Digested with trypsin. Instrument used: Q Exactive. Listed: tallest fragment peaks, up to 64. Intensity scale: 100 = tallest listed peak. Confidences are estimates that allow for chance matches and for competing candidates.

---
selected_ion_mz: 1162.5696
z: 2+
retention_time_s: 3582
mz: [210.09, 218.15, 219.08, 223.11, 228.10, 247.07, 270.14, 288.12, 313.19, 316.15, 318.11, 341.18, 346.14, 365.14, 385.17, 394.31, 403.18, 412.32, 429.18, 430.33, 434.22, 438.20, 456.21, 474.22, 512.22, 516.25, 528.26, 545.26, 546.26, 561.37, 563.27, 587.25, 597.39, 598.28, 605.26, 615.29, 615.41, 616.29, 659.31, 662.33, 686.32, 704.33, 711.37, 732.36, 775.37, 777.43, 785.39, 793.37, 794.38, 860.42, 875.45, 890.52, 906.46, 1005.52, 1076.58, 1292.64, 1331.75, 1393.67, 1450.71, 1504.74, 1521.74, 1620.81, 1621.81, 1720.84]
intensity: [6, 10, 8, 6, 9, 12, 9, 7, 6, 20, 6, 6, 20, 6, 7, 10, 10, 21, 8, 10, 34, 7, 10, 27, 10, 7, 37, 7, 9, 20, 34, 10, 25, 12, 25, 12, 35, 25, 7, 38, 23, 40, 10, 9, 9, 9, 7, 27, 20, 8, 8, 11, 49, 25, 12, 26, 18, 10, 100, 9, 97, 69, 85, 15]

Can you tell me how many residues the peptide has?
It contains 23 residues.

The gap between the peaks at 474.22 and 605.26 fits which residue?
The spacing comes out at 131.04. That corresponds to methionine (M), residue mass 131.04.

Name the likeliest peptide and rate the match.
ASSLDMVVAGTSEAVLMVESEAK (prob. 0.99)

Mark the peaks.
| m/z | ion |
|---|---|
| 218.15 | y(2) |
| 219.08 | internal DM-CO |
| 228.10 | b(3)-H2O |
| 247.07 | internal DM |
| 288.12 | internal SEA |
| 316.15 | internal SLD |
| 341.18 | b(4)-H2O |
| 346.14 | internal DMV |
| 403.18 | internal SSLD |
| 434.22 | y(4) |
| 456.21 | b(5)-H2O |
| 474.22 | b(5) |
| 545.26 | y(5)-H2O |
| 563.27 | y(5) |
| 587.25 | b(6)-H2O |
| 605.26 | b(6) |
| 662.33 | y(6) |
| 686.32 | b(7)-H2O |
| 704.33 | b(7) |
| 775.37 | y(7)-H2O |
| 785.39 | b(8)-H2O |
| 793.37 | y(7) |
| 906.46 | y(8) |
| 1005.52 | y(9) |
| 1076.58 | y(10) |
| 1292.64 | y(12) |
| 1393.67 | y(13) |
| 1450.71 | y(14) |
| 1504.74 | y(15)-NH3 |
| 1521.74 | y(15) |
| 1620.81 | y(16) |
| 1621.81 | y(16) iso1 |

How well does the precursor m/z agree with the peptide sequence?
m/z (calc) = 1162.5716; error = -1.7 ppm.

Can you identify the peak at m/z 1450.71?
m/z 1450.71 is y(14): the last 14 residues (GTSEAVLMVESEAK), charge 1+.